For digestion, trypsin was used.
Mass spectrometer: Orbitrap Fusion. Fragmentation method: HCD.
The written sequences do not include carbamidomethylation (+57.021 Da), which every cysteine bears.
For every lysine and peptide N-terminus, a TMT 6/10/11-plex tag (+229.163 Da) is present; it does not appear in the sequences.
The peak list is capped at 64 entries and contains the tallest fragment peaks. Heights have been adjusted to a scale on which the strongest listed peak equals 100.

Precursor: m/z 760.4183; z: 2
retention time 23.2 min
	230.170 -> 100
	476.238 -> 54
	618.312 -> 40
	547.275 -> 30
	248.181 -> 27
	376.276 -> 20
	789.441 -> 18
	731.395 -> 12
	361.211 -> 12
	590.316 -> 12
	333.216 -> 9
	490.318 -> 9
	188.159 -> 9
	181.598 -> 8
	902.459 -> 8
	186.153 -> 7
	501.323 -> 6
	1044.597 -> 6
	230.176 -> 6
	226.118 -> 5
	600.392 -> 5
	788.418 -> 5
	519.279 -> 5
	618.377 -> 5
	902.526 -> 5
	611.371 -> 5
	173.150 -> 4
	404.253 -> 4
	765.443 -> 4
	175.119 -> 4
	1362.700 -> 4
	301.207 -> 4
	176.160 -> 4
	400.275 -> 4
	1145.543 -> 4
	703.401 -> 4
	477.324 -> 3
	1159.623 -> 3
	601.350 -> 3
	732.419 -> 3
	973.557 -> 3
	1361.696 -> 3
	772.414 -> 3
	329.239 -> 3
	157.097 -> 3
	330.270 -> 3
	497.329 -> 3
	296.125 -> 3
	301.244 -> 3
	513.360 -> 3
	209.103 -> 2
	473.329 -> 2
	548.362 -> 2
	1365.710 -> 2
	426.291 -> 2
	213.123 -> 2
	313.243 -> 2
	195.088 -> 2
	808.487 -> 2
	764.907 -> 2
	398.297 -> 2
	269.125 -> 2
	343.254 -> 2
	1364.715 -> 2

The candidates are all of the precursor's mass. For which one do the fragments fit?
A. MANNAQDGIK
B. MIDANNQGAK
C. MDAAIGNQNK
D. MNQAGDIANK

C

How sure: confident
Peak labels: 230.170 is whole tag; 333.216 is a1; 361.211 is b1; 376.276 is y1; 476.238 is b2; 490.318 is y2; 519.279 is a3; 547.275 is b3; 590.316 is a4; 601.350 is y3-NH3; 618.312 is b4; 618.377 is y3; 703.401 is a5; 731.395 is b5; 732.419 is y4; 772.414 is y5-NH3; 788.418 is b6; 789.441 is y5; 902.459 is b7; 902.526 is y6; 973.557 is y7; 1044.597 is y8; 1159.623 is y9